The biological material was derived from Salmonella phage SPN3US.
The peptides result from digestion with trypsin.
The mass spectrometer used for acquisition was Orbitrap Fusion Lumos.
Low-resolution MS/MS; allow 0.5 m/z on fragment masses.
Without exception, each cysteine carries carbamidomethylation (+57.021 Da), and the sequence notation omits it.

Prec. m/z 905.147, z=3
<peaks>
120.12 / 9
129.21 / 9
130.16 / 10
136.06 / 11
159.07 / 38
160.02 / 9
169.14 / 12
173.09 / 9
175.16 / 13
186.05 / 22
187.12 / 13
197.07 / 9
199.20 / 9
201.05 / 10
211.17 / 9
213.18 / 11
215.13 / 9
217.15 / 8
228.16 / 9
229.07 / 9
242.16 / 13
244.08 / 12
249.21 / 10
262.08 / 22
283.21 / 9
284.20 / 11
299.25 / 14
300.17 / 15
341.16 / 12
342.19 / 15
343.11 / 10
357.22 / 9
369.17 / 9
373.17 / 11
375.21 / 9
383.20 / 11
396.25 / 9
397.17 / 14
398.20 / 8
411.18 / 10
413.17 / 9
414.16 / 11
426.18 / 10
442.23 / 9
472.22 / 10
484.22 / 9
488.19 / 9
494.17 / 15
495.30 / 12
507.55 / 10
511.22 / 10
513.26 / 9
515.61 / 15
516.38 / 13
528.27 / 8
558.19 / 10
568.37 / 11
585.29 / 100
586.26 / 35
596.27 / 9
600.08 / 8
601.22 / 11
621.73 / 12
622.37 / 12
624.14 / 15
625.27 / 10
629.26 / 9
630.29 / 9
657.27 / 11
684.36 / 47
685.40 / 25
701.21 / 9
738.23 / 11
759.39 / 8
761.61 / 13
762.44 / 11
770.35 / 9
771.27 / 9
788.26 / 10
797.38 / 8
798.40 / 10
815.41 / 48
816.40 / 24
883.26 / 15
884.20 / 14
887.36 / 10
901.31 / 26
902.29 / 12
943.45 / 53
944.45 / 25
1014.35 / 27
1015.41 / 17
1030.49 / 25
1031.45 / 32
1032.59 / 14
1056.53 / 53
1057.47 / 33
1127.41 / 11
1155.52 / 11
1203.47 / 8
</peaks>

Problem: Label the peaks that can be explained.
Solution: y5 585.29; y9 1056.53; y8 943.45; y7 815.41; y6 684.36; y9 isotope 1057.47; b9 1014.35; b8 901.31; y8 isotope 944.45; y6 isotope 685.40; y7 isotope 816.40; y2 262.08; y1 175.16; b8 isotope 902.29; b11++ 621.73; y2-H2O 244.08; b3 414.16; y10 1155.52; b12++ 657.27; b10 1127.41; y7-NH3 798.40; a5 558.19; b7 788.26; y4 488.19; b6 701.21; y3 375.21; y7-H2O 797.38

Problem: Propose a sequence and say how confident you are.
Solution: YIHDGDSIILDAGSTVLQMVPLLSR (almost certain)

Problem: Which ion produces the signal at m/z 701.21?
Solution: mz=701.21; ion=b6; description=the first 6 residues (YIHDGD), charge 1+

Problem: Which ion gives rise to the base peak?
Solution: Assignment for m/z 585.29: y5, i.e. the last 5 residues (PLLSR), charge 1+.

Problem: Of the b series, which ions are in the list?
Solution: b3, b6, b7, b8, b9, b10, b11 and b12.